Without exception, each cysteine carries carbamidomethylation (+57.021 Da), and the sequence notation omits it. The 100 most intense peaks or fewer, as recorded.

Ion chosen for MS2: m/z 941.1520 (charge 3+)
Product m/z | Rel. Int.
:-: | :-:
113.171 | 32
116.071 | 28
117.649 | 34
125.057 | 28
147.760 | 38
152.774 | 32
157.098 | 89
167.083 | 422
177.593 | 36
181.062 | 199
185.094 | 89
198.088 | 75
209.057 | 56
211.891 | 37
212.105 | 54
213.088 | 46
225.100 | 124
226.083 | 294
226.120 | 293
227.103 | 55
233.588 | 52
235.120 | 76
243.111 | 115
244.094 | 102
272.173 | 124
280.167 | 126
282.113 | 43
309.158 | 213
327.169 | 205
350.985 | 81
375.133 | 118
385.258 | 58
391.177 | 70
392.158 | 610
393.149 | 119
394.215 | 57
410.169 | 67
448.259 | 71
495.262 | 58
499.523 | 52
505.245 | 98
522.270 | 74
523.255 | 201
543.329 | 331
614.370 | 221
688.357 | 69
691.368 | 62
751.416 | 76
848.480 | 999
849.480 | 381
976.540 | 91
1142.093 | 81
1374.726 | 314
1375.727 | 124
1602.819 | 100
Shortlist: {"QNPSLPAPQ[+0.9840]TLAGGNPETAQPHAGTLPR": "75%", "QNPSLPAPQTLAGGN[+0.9840]PETAQPHAGTLPR": "10%"}
The doubt is over which residue is modified.
Source protein: Rho GTPase-activating protein 17 (ARHGAP17, Q68EM7)
Position in protein: 769-796
Taxon: Homo sapiens
Peak labels (top candidate):
- 157.10: PS-CO internal
- 167.08: PS-H2O internal
- 185.09: PS internal
- 212.11: NP internal
- 225.10: b2-H2O+
- 226.08: b2-NH3+
- 226.12: QP internal
- 227.10: PQ[+0.9840] internal
- 235.12: PH internal
- 243.11: b2+
- 272.17: y2+
- 385.26: y3+
- 410.17: b4-NH3+
- 522.27: b5-H2O+
- 523.26: b5-NH3+
- 543.33: y5+
- 614.37: y6+
- 751.42: y7+
- 848.48: y8+
- 849.48: y8+ isotope
- 976.54: y9+
- 1374.73: y13+
- 1375.73: y13+ isotope
- 1602.82: y16+

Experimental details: The sample material stems from Homo sapiens. Protein digestion was performed with trypsin. Frag. method: HCD.